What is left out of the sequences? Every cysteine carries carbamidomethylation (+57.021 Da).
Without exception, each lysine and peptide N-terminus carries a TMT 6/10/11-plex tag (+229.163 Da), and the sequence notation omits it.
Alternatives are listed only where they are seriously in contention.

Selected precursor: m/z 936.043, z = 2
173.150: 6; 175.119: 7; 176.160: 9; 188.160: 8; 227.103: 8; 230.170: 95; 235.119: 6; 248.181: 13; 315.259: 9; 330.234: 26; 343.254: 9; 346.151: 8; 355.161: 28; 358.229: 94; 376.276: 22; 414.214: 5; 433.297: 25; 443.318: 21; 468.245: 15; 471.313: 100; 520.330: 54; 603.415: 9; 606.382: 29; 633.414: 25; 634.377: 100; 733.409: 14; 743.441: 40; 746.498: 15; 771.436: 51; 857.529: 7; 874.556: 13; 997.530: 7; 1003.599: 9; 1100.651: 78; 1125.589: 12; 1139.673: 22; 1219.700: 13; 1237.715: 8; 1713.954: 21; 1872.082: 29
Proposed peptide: QLYHPEQLISGK
Assignment confidence: 99%
Formula: C80[13C]8H141N19[15N]2O23 | Calculated monoisotopic mass: 1870.0718 Da | Explained intensity: 85% | Bond coverage: 11 of 11 | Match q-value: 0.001 | Stretches of unproven order: none
Fragment annotation: {"b3+": 634.377, "b2+": 471.313, "tag ion": 230.170, "b1+": 358.229, "y8+": 1100.651, "y3+": 520.330, "b4+": 771.436, "a4+": 743.441, "a3+": 606.382, "int. PEQ": 355.161, "a1+": 330.234, "y4+": 633.414, "y2+": 433.297, "y1+": 376.276, "a2+": 443.318, "int. PEQL": 468.245, "y5+": 746.498, "y6+": 874.556, "y9-H2O+": 1219.700, "b7+": 1125.589, "y7+": 1003.599, "y9+": 1237.715, "int. PE": 227.103, "y6-NH3+": 857.529, "b6+": 997.530, "int. HP": 235.119, "int. LYH": 414.214}

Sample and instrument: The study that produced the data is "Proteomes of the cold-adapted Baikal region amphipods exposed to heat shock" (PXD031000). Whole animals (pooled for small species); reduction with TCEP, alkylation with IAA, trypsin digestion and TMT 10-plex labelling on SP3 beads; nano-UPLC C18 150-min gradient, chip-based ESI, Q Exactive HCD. Conditions of this sample: organism: Eulimnogammarus verrucosus; material: whole body; mixed conditions: heat shock (24.6 °C, 24 h), control 6 °C before and after exposition, pooled reference. Digestion enzyme: trypsin. Acquisition was done on Q Exactive. Fragments with a clear isotope pattern were recalculated as singly charged ions.